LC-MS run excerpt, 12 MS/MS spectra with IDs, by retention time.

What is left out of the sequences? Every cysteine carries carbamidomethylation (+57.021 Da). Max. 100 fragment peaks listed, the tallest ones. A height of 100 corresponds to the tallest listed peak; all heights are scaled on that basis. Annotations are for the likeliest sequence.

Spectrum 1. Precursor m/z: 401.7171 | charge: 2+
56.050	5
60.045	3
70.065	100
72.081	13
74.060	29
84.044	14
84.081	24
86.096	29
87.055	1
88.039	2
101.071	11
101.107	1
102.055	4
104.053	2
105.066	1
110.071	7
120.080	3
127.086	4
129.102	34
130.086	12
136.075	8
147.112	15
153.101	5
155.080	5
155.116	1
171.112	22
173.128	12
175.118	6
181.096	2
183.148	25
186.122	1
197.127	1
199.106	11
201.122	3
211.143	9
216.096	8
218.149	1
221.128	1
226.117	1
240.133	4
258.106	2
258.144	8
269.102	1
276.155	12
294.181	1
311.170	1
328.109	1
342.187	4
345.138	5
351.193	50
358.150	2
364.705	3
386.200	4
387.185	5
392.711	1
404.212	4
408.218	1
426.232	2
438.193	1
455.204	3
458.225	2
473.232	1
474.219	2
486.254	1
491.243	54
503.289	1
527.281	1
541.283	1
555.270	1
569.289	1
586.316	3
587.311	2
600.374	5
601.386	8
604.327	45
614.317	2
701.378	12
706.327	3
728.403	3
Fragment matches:
* 60.045 = immonium S
* 70.065 = immonium P
* 74.060 = a1
* 84.044 = immonium E-H2O
* 84.081 = immonium K-NH3
* 86.096 = immonium L/I
* 101.071 = immonium Q
* 101.107 = immonium K
* 102.055 = immonium E
* 129.102 = y1-H2O
* 130.086 = y1-NH3
* 147.112 = y1
* 171.112 = a2
* 173.128 = internal-LS-CO
* 181.096 = b2-H2O
* 183.148 = internal-PL-CO
* 199.106 = b2
* 201.122 = internal-LS
* 211.143 = internal-PL
* 216.096 = internal-SQ
* 258.106 = internal-QE
* 258.144 = y2-H2O
* 276.155 = y2
* 294.181 = b3-H2O
* 342.187 = y6-H2O^2
* 345.138 = internal-SQE
* 351.193 = y6^2
* 386.200 = y3-H2O
* 387.185 = y3-NH3
* 392.711 = prec-H2O^2
* 404.212 = y3
* 426.232 = internal-PLSQ
* 458.225 = internal-LSQE
* 473.232 = y4-H2O
* 474.219 = y4-NH3
* 491.243 = y4
* 527.281 = b5
* 555.270 = internal-PLSQE
* 586.316 = y5-H2O
* 604.327 = y5
* 701.378 = y6
Plausible peptides:
1. TPLSQEK | 99%
Chemical formula: C34H59N9O13; Precursor error: -4.5 ppm; Backbone bonds with an ion: 6 of 6; Residues the ladder does not order: none

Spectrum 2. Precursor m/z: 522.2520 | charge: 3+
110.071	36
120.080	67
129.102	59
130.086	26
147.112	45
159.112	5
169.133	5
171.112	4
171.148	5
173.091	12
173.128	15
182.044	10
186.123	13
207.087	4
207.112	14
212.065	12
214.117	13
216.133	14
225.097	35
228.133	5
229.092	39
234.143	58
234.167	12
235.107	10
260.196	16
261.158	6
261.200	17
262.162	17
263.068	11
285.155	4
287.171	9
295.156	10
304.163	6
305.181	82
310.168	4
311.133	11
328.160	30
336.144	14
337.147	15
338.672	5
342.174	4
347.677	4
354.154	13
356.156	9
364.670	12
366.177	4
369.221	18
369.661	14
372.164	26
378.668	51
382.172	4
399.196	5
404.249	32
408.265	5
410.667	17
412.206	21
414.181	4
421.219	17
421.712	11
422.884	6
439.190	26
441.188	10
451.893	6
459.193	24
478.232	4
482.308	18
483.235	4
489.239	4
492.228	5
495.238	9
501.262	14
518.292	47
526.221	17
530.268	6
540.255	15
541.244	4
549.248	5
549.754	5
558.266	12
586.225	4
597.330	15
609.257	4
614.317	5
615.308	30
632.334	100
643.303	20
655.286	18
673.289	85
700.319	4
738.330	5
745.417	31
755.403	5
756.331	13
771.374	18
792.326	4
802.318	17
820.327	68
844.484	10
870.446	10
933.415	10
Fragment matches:
* 110.071 = immonium H
* 120.080 = immonium F
* 129.102 = y1-H2O
* 130.086 = y1-NH3
* 147.112 = y1
* 171.112 = internal-VA
* 186.123 = internal-NV-CO
* 207.087 = internal-SH-H2O
* 207.112 = a2
* 214.117 = internal-NV
* 216.133 = y2-H2O
* 225.097 = internal-SH
* 228.133 = internal-IN
* 229.092 = internal-NN
* 234.143 = y2
* 235.107 = b2
* 263.068 = internal-DM[Oxidation]
* 285.155 = internal-NVA
* 287.171 = y3-H2O
* 305.181 = y3
* 328.160 = internal-NNV
* 337.147 = b6^2
* 342.174 = internal-INN
* 354.154 = b3-H2O
* 372.164 = b3
* 399.196 = internal-NNVA
* 404.249 = y4
* 410.667 = b7^2
* 439.190 = internal-HSVD
* 441.188 = b4-H2O
* 459.193 = b4
* 495.238 = y9-H2O^2
* 501.262 = y5-NH3
* 518.292 = y5
* 530.268 = a5
* 540.255 = b5-H2O
* 558.266 = b5
* 614.317 = y6-H2O
* 615.308 = y6-NH3
* 632.334 = y6
* 655.286 = b6-H2O
* 673.289 = b6
* 745.417 = y7
* 756.331 = b7-CH4SO
* 792.326 = a7
* 802.318 = b7-H2O
* 820.327 = b7
* 933.415 = b8
Plausible peptides:
1. FSHSVDM[Oxidation]INNVASK | 99%
Chemical formula: C66H105N19O23S; Precursor error: -0.6 ppm; Backbone bonds with an ion: 12 of 13; Species: Mytilus edulis; Residues the ladder does not order: F1-S2

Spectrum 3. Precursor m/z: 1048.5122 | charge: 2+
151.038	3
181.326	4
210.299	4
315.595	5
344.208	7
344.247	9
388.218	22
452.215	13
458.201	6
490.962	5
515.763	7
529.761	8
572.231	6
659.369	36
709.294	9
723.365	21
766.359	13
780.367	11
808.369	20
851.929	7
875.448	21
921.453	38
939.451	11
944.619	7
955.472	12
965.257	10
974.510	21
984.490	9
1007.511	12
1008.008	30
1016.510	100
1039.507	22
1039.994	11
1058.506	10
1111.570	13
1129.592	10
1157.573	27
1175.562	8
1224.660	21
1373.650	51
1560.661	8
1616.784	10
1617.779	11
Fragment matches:
* 388.218 = y4-CH4SO
* 452.215 = y4
* 458.201 = b4
* 529.761 = b9^2
* 572.231 = b5
* 659.369 = y7-CH4SO
* 709.294 = b6
* 723.365 = y7
* 766.359 = b14^2
* 780.367 = a7
* 808.369 = b7
* 875.448 = y9-CH4SO
* 921.453 = b8
* 939.451 = y9
* 955.472 = y17^2
* 974.510 = y10-CH4SO
* 1016.510 = prec-CH4SO^2
* 1039.507 = prec-H2O^2
* 1039.994 = prec-NH3^2
* 1058.506 = b9
* 1111.570 = y11-CH4SO
* 1157.573 = b10
* 1175.562 = y11
* 1373.650 = b12
Plausible peptides:
1. ADRDNHVLHVTDTGIGM[Oxidation]TK | 99%
Chemical formula: C86H142N28O31S; Precursor error: -0.9 ppm; Backbone bonds with an ion: 11 of 18; Species: Mytilus edulis; Residues the ladder does not order: A1-D2, R3-D4, T11-D12, T13-G14, G16-K19

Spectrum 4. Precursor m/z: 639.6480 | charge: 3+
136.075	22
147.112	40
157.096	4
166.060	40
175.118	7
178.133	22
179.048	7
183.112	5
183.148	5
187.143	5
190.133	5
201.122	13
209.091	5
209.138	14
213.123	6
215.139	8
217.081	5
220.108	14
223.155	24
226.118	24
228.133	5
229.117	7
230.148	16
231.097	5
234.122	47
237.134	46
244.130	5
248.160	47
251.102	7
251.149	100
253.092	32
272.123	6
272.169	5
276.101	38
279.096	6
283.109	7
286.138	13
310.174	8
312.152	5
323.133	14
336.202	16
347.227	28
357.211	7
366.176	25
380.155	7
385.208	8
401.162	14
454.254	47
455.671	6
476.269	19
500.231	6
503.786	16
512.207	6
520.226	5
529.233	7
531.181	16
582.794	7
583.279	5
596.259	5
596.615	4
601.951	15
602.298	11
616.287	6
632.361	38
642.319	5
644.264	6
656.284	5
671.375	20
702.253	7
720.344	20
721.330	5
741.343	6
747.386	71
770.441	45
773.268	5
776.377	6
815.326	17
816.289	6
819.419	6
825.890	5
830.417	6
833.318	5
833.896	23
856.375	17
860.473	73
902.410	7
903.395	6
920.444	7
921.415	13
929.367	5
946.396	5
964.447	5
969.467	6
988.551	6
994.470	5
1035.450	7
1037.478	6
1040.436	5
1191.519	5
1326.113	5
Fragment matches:
* 136.075 = immonium Y
* 147.112 = y1
* 157.096 = internal-GV
* 183.112 = internal-VT-H2O
* 201.122 = internal-VT
* 223.155 = a2
* 229.117 = internal-LD
* 230.148 = y2-H2O
* 248.160 = y2
* 251.102 = internal-DY-CO
* 251.149 = b2
* 253.092 = internal-HD
* 272.123 = internal-DGV
* 279.096 = internal-DY
* 286.138 = internal-LDG
* 347.227 = y3
* 357.211 = internal-KLD
* 366.176 = b3
* 385.208 = internal-LDGV
* 401.162 = internal-DGVE
* 476.269 = y4
* 520.226 = b9-H2O^2
* 529.233 = b4
* 531.181 = internal-HDYD
* 601.951 = y16^3
* 632.361 = y6
* 644.264 = b5
* 721.330 = b13^2
* 747.386 = y7
* 776.377 = y14^2
* 815.326 = b7
* 833.896 = y15^2
* 860.473 = y8
* 929.367 = b8
* 988.551 = y9
* 1040.436 = b9-NH3
Plausible peptides:
1. LHDYDGNNKLDGVEVTK | 99%
Chemical formula: C82H129N23O30; Precursor error: -2.8 ppm; Backbone bonds with an ion: 14 of 16; Species: Mytilus edulis; Residues the ladder does not order: G6-N7, G12-V13

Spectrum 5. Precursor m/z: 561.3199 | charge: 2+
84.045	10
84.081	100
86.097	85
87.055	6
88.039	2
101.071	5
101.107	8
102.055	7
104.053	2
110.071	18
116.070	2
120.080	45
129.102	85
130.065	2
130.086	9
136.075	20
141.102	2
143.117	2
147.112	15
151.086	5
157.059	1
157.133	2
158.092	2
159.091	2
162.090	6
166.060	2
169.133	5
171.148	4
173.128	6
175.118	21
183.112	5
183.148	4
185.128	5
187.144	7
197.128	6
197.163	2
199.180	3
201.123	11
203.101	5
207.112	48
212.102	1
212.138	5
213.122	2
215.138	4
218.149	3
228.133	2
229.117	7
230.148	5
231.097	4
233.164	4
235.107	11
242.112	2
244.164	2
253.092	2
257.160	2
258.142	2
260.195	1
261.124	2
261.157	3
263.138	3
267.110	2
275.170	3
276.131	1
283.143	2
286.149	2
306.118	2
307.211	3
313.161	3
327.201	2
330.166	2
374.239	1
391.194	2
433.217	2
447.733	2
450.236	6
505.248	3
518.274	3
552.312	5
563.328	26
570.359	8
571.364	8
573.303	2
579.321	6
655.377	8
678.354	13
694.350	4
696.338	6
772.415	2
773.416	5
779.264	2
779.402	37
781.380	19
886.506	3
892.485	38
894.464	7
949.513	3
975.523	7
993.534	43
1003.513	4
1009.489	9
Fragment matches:
* 84.045 = immonium Q-NH3
* 84.081 = immonium K-NH3
* 86.097 = immonium L/I
* 88.039 = immonium D
* 101.071 = immonium Q
* 101.107 = a1
* 120.080 = immonium F
* 158.092 = y1-NH3
* 175.118 = y1
* 212.138 = b2-H2O
* 213.122 = b2-NH3
* 230.148 = b2
* 286.149 = y2-NH3
* 330.166 = internal-ITD
* 433.217 = y3-NH3
* 552.312 = prec-H2O^2
* 563.328 = y4
* 678.354 = y5
* 779.402 = y6
* 892.485 = y7
* 975.523 = y8-H2O
* 993.534 = y8
Plausible peptides:
1. KTITDIFQR | 99%
Chemical formula: C50H84N14O15; Precursor error: +1.1 ppm; Backbone bonds with an ion: 6 of 8; Species: Mytilus edulis; Residues the ladder does not order: I6-Q8
Likely interfering peptide: LDISDEFKR [z=2] - b2 229.117, y4 579.321, y5 694.350, y6 781.380, y7 894.464, y8 1009.489

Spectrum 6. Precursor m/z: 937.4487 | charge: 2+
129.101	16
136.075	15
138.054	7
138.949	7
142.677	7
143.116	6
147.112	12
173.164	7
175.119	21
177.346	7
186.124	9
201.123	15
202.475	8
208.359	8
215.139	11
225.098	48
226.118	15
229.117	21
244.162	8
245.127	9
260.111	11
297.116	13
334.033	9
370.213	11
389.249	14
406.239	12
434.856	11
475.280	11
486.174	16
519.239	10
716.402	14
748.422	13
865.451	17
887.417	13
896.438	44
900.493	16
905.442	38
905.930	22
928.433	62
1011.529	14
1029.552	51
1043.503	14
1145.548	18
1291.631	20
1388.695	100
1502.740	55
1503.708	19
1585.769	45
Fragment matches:
* 175.119 = y1
* 225.098 = b2
* 245.127 = internal-PF
* 486.174 = b4
* 716.402 = y6
* 905.442 = prec-CH4SO^2
* 928.433 = prec-H2O^2
* 1011.529 = y9-H2O
* 1029.552 = y9
* 1291.631 = y11
* 1388.695 = y12
* 1502.740 = y13
* 1585.769 = y14-CH4SO
Plausible peptides:
1. HSM[Oxidation]NPFDEIAIEEAVR | 90%
Chemical formula: C80H124N22O28S; Precursor error: +8.1 ppm; Backbone bonds with an ion: 7 of 15; Residues the ladder does not order: H1-S2, F6-D7, E8-A10, I11-V15

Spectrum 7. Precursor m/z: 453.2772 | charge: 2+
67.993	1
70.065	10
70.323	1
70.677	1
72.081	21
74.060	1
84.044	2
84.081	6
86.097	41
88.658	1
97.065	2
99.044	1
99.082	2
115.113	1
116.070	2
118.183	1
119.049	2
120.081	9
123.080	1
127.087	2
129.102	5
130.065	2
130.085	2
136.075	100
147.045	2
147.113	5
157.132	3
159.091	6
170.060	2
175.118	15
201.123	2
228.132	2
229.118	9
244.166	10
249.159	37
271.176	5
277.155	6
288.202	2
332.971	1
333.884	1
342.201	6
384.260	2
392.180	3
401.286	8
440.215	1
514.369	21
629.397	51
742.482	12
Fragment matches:
* 86.097 = immonium L/I
* 136.075 = immonium Y
* 175.118 = y1
* 201.123 = internal-LD-CO
* 229.118 = internal-LD
* 249.159 = a2
* 271.176 = y2-NH3
* 277.155 = b2
* 288.202 = y2
* 342.201 = internal-LDL
* 384.260 = y3-NH3
* 392.180 = b3
* 401.286 = y3
* 514.369 = y4
* 629.397 = y5
* 742.482 = y6
Plausible peptides:
1. YLDLLLR | 95%
Chemical formula: C43H72N10O11; Precursor error: +1.8 ppm; Backbone bonds with an ion: 6 of 6; Residues the ladder does not order: none

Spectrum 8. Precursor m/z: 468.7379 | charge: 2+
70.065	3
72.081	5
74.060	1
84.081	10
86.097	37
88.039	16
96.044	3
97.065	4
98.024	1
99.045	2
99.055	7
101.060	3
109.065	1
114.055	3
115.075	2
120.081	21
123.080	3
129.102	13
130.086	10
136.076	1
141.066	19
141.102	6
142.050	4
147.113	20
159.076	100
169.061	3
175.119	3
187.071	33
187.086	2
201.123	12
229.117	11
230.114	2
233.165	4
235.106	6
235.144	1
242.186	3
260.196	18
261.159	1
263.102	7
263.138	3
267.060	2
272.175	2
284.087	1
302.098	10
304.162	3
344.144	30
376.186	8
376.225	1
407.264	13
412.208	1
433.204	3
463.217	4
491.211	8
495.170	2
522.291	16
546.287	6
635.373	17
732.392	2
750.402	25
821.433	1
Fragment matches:
* 84.081 = immonium K-NH3
* 86.097 = immonium L/I
* 88.039 = a1
* 120.081 = immonium F
* 129.102 = y1-H2O
* 130.086 = y1-NH3
* 147.113 = y1
* 159.076 = a2
* 169.061 = b2-H2O
* 187.071 = b2
* 201.123 = internal-DL-CO
* 229.117 = internal-DL
* 233.165 = internal-FL-CO
* 235.106 = internal-DF-CO
* 242.186 = y2-H2O
* 260.196 = y2
* 261.159 = internal-FL
* 263.102 = internal-DF
* 284.087 = b3-H2O
* 302.098 = b3
* 344.144 = internal-DLD
* 376.186 = internal-LDF
* 407.264 = y3
* 491.211 = internal-DLDF
* 522.291 = y4
* 635.373 = y5
* 732.392 = y6-H2O
* 750.402 = y6
* 821.433 = y7
Plausible peptides:
1. DADLDFLK | 99%
Chemical formula: C42H65N9O15; Precursor error: +1.3 ppm; Backbone bonds with an ion: 7 of 7; Residues the ladder does not order: none

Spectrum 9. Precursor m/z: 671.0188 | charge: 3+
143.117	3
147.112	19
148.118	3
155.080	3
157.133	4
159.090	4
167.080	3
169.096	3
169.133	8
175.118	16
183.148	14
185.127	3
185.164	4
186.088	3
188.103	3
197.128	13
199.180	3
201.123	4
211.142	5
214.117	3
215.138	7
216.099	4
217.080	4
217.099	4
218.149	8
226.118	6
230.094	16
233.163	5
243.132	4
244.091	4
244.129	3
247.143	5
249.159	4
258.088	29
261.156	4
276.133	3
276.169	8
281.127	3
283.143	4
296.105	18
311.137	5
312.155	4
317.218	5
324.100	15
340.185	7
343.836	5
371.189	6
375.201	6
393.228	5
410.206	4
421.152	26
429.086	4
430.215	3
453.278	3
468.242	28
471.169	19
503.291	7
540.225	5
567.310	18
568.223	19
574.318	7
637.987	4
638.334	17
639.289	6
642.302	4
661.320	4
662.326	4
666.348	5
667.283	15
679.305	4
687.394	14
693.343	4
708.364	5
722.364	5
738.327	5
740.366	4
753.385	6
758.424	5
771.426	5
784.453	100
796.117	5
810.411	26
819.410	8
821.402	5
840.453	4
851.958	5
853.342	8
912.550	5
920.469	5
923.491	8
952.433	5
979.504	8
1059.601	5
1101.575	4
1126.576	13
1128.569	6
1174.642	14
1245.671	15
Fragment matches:
* 147.112 = y1
* 169.133 = a2
* 197.128 = b2
* 201.123 = y2-NH3
* 218.149 = y2
* 317.218 = y3
* 340.185 = internal-PLE
* 371.189 = internal-LEQ
* 410.206 = internal-YFV
* 421.152 = internal-PCY
* 468.242 = internal-PLEQ
* 471.169 = internal-CYF
* 567.310 = internal-PLEQV
* 568.223 = internal-PCYF
* 574.318 = y5
* 637.987 = y16^3
* 639.289 = a5
* 667.283 = b5
* 687.394 = y6
* 738.327 = internal-PCYFVA
* 784.453 = y7
* 912.550 = y8
* 1174.642 = y10
* 1245.671 = y11
Plausible peptides:
1. VPCYFVADFKPLEQVAK | 99%
Chemical formula: C95H143N21O25S; Precursor error: +3.0 ppm; Backbone bonds with an ion: 12 of 16; Species: Mytilus edulis; Residues the ladder does not order: C3-F5, D8-F9, E13-Q14

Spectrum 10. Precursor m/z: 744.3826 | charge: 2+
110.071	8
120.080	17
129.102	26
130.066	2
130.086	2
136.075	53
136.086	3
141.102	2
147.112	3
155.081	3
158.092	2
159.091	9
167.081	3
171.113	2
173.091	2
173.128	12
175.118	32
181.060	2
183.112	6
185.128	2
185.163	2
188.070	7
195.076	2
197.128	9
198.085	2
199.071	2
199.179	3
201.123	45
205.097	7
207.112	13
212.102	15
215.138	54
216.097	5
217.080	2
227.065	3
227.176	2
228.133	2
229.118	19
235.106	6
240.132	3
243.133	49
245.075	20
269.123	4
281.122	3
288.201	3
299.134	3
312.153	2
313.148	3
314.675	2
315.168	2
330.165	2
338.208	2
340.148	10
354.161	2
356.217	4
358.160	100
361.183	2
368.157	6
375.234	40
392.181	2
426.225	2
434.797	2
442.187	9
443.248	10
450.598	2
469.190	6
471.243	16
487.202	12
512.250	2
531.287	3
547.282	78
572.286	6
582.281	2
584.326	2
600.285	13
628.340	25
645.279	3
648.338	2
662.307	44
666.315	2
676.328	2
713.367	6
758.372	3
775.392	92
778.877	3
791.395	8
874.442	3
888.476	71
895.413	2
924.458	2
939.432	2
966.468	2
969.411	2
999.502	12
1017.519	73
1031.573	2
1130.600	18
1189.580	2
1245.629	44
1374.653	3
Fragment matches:
* 158.092 = y1-NH3
* 173.128 = internal-SL-CO
* 175.118 = y1
* 183.112 = internal-SL-H2O
* 199.179 = internal-IL-CO
* 201.123 = internal-SL
* 215.138 = a2
* 217.080 = internal-ED-CO
* 227.065 = internal-ED-H2O
* 227.176 = internal-IL
* 229.118 = internal-DI
* 243.133 = b2
* 245.075 = internal-ED
* 288.201 = y2
* 330.165 = a3
* 338.208 = internal-IEI-H2O
* 340.148 = b3-H2O
* 356.217 = internal-IEI
* 358.160 = b3
* 375.234 = y3
* 443.248 = a4
* 471.243 = b4
* 487.202 = internal-EDIE
* 547.282 = y5
* 572.286 = a5
* 600.285 = b5
* 645.279 = y6-NH3
* 662.307 = y6
* 713.367 = b6
* 758.372 = y7-NH3
* 775.392 = y7
* 888.476 = y8
* 999.502 = y9-H2O
* 1017.519 = y9
* 1130.600 = y10
* 1245.629 = y11
Plausible peptides:
1. LEDIEILDGDSLR | 99%
Chemical formula: C63H106N16O25; Precursor error: -0.6 ppm; Backbone bonds with an ion: 10 of 12; Residues the ladder does not order: L1-E2, G9-D10

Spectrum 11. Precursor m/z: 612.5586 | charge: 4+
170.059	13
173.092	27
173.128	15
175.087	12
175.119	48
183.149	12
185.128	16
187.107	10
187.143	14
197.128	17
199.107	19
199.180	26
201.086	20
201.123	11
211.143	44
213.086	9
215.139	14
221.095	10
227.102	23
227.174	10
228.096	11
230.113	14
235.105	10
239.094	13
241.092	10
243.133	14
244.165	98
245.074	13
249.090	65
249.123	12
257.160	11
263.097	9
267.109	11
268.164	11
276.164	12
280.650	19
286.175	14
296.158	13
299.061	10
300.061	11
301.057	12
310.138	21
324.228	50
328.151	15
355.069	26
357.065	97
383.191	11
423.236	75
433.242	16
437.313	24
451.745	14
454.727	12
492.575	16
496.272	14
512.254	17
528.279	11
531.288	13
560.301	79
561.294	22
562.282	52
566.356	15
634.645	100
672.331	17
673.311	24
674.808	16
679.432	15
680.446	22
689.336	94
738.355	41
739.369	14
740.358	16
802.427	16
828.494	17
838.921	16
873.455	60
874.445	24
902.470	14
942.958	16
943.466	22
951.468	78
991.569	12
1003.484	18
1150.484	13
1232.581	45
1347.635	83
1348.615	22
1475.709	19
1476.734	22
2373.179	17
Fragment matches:
* 173.092 = internal-TA
* 173.128 = internal-TV-CO
* 175.119 = y1
* 183.149 = internal-IP-CO
* 185.128 = internal-AL
* 199.107 = internal-PE-CO
* 199.180 = internal-LI-CO
* 201.086 = internal-EA
* 201.123 = internal-TV
* 211.143 = internal-IP
* 215.139 = internal-LE-CO
* 221.095 = a2
* 227.102 = internal-PE
* 227.174 = internal-LI
* 243.133 = internal-LE
* 245.074 = internal-DE
* 249.090 = b2
* 249.123 = internal-FT
* 267.109 = internal-EH
* 268.164 = internal-TAL-H2O
* 276.164 = y2
* 280.650 = y4^2
* 286.175 = internal-TAL
* 310.138 = internal-PET-H2O
* 324.228 = internal-LIP
* 328.151 = internal-PET
* 423.236 = y3
* 492.575 = y12^3
* 528.279 = b5-H2O
* 560.301 = y4
* 634.645 = y16^3
* 672.331 = y17^3
* 689.336 = y5
* 738.355 = y12^2
* 802.427 = y6
* 873.455 = b8
* 942.958 = y16-NH3^2
* 943.466 = y16-NH3^2 iso1
* 951.468 = y16^2
* 1232.581 = y10
* 1347.635 = y11
* 1475.709 = y12
Plausible peptides:
1. M[Oxidation]TALIPETVKDETEALEHFTR | 99%
Chemical formula: C106H171N27O37S; Precursor error: +0.1 ppm; Backbone bonds with an ion: 13 of 20; Species: Mytilus edulis; Residues the ladder does not order: M1-T2, A3-L4, P6-T8, E12-A15

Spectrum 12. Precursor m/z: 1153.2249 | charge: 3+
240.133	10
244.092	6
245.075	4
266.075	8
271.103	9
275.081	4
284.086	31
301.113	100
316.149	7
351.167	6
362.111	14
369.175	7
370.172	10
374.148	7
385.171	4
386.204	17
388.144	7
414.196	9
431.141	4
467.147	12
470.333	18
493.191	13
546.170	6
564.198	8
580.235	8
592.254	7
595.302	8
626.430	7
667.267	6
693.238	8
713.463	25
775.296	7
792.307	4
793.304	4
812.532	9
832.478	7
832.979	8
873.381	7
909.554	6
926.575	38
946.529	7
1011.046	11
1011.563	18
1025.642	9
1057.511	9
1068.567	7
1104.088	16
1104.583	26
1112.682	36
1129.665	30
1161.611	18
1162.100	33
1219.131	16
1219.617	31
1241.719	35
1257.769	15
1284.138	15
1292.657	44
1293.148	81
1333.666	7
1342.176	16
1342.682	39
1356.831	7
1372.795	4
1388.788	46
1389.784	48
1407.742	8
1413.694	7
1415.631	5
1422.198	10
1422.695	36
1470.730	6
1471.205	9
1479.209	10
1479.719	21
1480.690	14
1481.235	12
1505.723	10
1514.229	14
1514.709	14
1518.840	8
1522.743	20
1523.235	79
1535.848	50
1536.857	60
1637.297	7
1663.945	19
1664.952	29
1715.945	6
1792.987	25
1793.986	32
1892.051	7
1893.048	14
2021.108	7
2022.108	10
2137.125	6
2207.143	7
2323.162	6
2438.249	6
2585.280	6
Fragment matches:
* 244.092 = internal-QD
* 245.075 = internal-DE
* 275.081 = internal-NC
* 284.086 = b3-NH3
* 301.113 = b3
* 316.149 = internal-DIS
* 362.111 = internal-SNC
* 374.148 = internal-NCV
* 386.204 = a4
* 414.196 = b4
* 431.141 = internal-DADE
* 470.333 = y4
* 626.430 = y5
* 713.463 = y6
* 775.296 = b7
* 812.532 = y7
* 832.478 = y14^2
* 832.979 = y14^2 iso1
* 909.554 = y8-NH3
* 926.575 = y8
* 946.529 = y16^2
* 1011.046 = y17^2
* 1025.642 = y9
* 1068.567 = y18^2
* 1104.088 = y19^2
* 1104.583 = y19^2 iso1
* 1112.682 = y10
* 1161.611 = y20^2
* 1219.131 = y21^2
* 1241.719 = y11
* 1284.138 = y22-NH3^2
* 1292.657 = y22^2
* 1293.148 = y22^2 iso1
* 1333.666 = y23-NH3^2
* 1342.176 = y23^2
* 1342.682 = y23^2 iso1
* 1388.788 = y12
* 1389.784 = y12 iso1
* 1413.694 = y24-NH3^2
* 1422.198 = y24^2
* 1479.209 = y25^2
* 1479.719 = y25^2 iso1
* 1514.229 = y26-NH3^2
* 1518.840 = y13-NH3
* 1522.743 = y26^2
* 1535.848 = y13
* 1536.857 = y13 iso1
* 1663.945 = y14
* 1664.952 = y14 iso1
* 1792.987 = y15
* 1793.986 = y15 iso1
* 1892.051 = y16
* 1893.048 = y16 iso1
* 2021.108 = y17
* 2022.108 = y17 iso1
* 2207.143 = y19
Plausible peptides:
1. GQDISNCVFDDADEVEKFFESVNVSRPLLK | 99%
Chemical formula: C151H233N39O52S; Precursor error: +0.6 ppm; Backbone bonds with an ion: 24 of 29; Species: Mytilus edulis; Residues the ladder does not order: G1-D3, P27-K30

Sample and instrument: The sample is from Mytilus edulis. Sample details: material: digestive gland mitochondria; extract: phosphoprotein enrichment; treatment: normoxic control. Proteins were digested with trypsin. MS used: Q Exactive.